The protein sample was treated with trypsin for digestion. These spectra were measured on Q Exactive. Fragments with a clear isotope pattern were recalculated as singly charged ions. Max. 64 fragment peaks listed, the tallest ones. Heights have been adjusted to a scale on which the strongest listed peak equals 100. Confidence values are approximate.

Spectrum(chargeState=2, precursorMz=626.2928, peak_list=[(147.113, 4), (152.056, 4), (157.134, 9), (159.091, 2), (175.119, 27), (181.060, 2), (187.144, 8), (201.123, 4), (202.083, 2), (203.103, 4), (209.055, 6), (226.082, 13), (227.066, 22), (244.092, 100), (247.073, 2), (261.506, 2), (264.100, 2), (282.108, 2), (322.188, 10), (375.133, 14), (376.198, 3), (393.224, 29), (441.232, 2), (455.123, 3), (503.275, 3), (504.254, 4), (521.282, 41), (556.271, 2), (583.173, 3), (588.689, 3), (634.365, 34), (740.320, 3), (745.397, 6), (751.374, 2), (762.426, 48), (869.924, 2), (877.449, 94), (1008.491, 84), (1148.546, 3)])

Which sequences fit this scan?
DQMDQIQAFR (confidence 99%)

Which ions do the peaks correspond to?
y1: 175.119
b2-H2O: 226.082
b2-NH3: 227.066
b2: 244.092
internal-MD: 247.073
y2: 322.188
b3: 375.133
y3-NH3: 376.198
y3: 393.224
y4-H2O: 503.275
y4-NH3: 504.254
y4: 521.282
y5: 634.365
y6-NH3: 745.397
y6: 762.426
y7: 877.449
y8: 1008.491

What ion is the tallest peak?
The peak at m/z 244.092 belongs to b2, i.e. the first 2 residues (DQ), charge 1+.

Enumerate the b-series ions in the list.
b2 and b3.

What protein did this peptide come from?
Serine/threonine-protein kinase PRP4 homolog (prpf-4, Q19727), residues 735 to 744.

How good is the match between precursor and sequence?
Using the theoretical m/z of 626.2930, one obtains an error of -0.3 ppm.